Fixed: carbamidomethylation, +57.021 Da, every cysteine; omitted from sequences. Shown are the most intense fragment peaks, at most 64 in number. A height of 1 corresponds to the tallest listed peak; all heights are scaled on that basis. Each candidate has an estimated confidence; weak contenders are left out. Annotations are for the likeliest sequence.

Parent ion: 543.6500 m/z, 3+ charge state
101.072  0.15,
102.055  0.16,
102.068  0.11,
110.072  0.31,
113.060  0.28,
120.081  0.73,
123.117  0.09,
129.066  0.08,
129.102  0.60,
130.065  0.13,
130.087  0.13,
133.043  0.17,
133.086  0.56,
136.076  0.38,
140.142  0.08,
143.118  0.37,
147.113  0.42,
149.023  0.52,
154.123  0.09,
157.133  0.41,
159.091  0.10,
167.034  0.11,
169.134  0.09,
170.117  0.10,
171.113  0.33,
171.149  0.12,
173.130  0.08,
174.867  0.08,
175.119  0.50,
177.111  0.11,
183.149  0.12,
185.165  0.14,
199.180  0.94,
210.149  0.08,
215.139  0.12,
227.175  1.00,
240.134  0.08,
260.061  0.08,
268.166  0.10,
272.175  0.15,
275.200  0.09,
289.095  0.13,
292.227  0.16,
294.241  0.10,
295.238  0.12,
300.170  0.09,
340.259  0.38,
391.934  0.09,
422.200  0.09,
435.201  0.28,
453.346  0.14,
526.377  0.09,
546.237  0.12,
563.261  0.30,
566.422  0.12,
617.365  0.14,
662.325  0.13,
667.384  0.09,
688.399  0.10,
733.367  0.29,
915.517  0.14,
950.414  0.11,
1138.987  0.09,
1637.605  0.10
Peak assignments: 101.072 = immonium Q; 129.102 = y1-H2O; 130.087 = y1-NH3; 133.043 = immonium C(cam); 147.113 = y1; 199.180 = a2; 227.175 = b2; 289.095 = internal-GCA; 340.259 = b3; 435.201 = y3; 453.346 = b4; 546.237 = y4-NH3; 563.261 = y4; 566.422 = b5; 662.325 = y5; 733.367 = y6; 950.414 = y8
Leading candidate: LLLLLLGCAVQCQK, probability 90%
PTMs: only the fixed ones | Elemental formula: C72H129N19O19S2 | Explained intensity: 40% | Species: Homo sapiens | Stretches of unproven order: G7-C8, C12-Q13

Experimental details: Sample from Homo sapiens. Protease used: trypsin. Peptide fragmentation: HCD.